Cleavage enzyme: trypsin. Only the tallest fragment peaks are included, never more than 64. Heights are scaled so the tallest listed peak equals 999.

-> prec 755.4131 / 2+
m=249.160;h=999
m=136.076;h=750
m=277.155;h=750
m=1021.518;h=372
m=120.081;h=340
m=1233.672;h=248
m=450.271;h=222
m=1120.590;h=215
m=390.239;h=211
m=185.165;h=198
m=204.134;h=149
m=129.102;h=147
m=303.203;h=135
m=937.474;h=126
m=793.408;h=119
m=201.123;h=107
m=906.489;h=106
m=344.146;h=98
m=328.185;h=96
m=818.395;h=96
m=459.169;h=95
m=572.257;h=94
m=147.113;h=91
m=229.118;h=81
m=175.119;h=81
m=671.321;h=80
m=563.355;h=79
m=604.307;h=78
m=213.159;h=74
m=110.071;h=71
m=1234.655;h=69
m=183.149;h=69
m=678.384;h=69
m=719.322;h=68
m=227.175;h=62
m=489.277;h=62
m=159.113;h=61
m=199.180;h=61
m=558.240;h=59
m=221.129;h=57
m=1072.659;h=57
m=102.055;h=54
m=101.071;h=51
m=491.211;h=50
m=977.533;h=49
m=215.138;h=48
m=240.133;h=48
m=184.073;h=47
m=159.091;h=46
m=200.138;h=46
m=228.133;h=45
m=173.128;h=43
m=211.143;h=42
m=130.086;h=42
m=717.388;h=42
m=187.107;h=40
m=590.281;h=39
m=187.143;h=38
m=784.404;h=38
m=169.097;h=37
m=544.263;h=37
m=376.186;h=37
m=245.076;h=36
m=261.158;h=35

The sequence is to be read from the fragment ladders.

Precursor neutral mass is 1508.812 Da (m/z 755.4131, charge state 2+).

The y-ion series, read from the C-terminus, with a start of 19.018 (water plus a proton):
y1 147.113: +128.095 = K
y2 204.134: +57.021 = G
y3 303.203: +99.069 = V
y4 450.271: +147.068 = F
y5 563.355: +113.084 = L/I
y6 678.384: +115.029 = D
y7 793.408: +115.024 = D
y8 906.489: +113.081 = L/I
y9 1021.518: +115.029 = D
y10 1120.590: +99.072 = V
y11 1233.672: +113.082 = L/I
From the last y ion up to MH+: 276.15 = a gap that may be L/I + Y (this step gives no order)

b series read N-terminus first; origin at a proton (1.007):
b2 277.155: +276.148 = a gap that may be L/I + Y (this step gives no order)
b3 390.239: +113.084 = L/I

Together the steps give <gap 276.148>LVDLDDLFVGK, with each open stretch written as its mass. Each L may be isoleucine.

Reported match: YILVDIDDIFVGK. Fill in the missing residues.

276.148 = YI (calculated 276.147)
Peptide mass: 1508.813 Da (calculated).

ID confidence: firm, 99%
Peak annotations: y1 +K (147.113), y2 +G (204.134), y3 +V (303.203), y4 +F (450.271), y5 +I (563.355), y6 +D (678.384), y7 +D (793.408), y8 +I (906.489), y9 +D (1021.518), y10 +V (1120.590), y11 +L (1233.672), b2 +YI (277.155), b3 +L (390.239), y1-H2O (129.102), y1-NH3 (130.086), y2-NH3 (187.107), a2 (249.160), int(LV-CO) (185.165), int(IL-CO) (199.180), int(DI-CO) (201.123), int(LV) (213.159), int(IL) (227.175), int(DI) (229.118), int(IF) (261.158), int(LVD) (328.185), int(DID) (344.146), int(DIF) (376.186), int(DIDD) (459.169), int(DDIF) (491.211), immonium F (120.081), immonium Y (136.076)